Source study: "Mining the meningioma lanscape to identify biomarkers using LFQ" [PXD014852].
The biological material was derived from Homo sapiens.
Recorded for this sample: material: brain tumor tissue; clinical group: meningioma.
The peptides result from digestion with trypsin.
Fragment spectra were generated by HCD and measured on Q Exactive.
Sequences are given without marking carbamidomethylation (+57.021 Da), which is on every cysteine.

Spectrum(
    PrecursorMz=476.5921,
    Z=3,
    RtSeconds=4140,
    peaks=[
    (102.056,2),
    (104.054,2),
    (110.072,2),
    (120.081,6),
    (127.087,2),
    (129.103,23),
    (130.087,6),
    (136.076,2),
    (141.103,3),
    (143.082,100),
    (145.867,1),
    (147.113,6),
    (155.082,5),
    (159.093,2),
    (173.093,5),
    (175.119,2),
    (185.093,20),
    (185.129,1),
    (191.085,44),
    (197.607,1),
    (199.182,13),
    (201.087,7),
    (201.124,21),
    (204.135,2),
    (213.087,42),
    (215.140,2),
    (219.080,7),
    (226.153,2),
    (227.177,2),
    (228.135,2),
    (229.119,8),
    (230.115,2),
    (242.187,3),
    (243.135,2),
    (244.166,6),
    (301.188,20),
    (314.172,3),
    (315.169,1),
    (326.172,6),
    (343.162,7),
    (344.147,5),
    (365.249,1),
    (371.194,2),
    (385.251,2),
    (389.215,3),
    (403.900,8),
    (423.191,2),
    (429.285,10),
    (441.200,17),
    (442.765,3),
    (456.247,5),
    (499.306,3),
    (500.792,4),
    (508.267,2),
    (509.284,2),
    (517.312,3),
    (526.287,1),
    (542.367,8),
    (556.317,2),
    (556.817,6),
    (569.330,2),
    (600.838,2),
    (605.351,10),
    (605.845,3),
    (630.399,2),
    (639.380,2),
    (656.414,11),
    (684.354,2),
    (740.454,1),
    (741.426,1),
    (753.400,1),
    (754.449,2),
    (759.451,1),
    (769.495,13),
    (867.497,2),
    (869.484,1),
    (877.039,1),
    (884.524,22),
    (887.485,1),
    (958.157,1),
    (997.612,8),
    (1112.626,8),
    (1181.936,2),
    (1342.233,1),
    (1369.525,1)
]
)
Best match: SMPDIDLNLKGPK
Chance of being right: 50%
Lower-ranked matches: SMPDLDLNLKGPK - 50%
These differ only by I and L, which have the same mass.
Measured neutral mass: 1426.754 Da
Peak labels, taking the likeliest candidate: y_1 = 147.113 | y_2 = 244.166 | y_3 = 301.188 | y_4 = 429.285 | y_5 = 542.367 | y_6 = 656.414 | y_7 = 769.495 | y_7^2 = 385.251 | y_8 = 884.524 | y_8^2 = 442.765 | y_9 = 997.612 | y_9^2 = 499.306 | y_10 = 1112.626 | y_10^2 = 556.817 | y_11^2 = 605.351 | y_11^3 = 403.900 | b_2 = 219.080 | y_1-18 = 129.103 | y_1-17 = 130.087 | y_6-17 = 639.380 | y_8-17 = 867.497 | a_2 = 191.085 | PDI internal = 326.172 | DLN internal = 343.162 | DID internal = 344.147 | PDID internal = 441.200 | IDLN internal = 456.247 | imm(M) = 104.054